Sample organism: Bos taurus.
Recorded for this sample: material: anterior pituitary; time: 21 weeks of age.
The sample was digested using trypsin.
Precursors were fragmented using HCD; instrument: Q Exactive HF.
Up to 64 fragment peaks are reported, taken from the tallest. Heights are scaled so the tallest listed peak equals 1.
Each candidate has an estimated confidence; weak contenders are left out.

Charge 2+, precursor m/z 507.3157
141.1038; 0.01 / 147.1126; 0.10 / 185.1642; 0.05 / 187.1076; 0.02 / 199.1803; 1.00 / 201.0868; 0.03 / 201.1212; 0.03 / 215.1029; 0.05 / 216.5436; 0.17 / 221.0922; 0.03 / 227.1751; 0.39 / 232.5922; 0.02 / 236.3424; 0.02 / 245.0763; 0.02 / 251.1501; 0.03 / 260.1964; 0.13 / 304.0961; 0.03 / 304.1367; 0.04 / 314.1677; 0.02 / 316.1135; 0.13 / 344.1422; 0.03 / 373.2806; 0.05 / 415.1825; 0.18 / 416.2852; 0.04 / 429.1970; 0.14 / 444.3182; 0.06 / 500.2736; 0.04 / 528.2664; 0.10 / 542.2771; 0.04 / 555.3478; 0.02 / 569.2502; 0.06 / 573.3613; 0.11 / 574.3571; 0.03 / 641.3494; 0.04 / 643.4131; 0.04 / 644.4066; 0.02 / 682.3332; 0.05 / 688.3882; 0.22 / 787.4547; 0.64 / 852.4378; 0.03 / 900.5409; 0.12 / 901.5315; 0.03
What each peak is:
  147.1126 y1 +K
  260.1964 y2 +L
  373.2806 y3 +I
  444.3182 y4 +A
  573.3613 y5 +E
  688.3882 y6 +D
  787.4547 y7 +V
  900.5409 y8 +L
  227.1751 b2 +LL
  641.3494 b6
  555.3478 y5-18
  199.1803 a2
  187.1076 int. VD-28
  201.0868 int. EA
  215.1029 int. VD
  245.0763 int. DE
  316.1135 int. DEA
  344.1422 int. VDE
  415.1825 int. VDEA
  429.1970 int. DEAI
Best match: LLVDEAILK - 99%
Modified residues: none
Calculated mass: 1012.6168 Da
Error: -0.0 ppm
Matched intensity: 79%
Backbone bonds with an ion: 8 of 8
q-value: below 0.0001
Protein's organism: Bos taurus
Precursor neutral mass: 1012.617 Da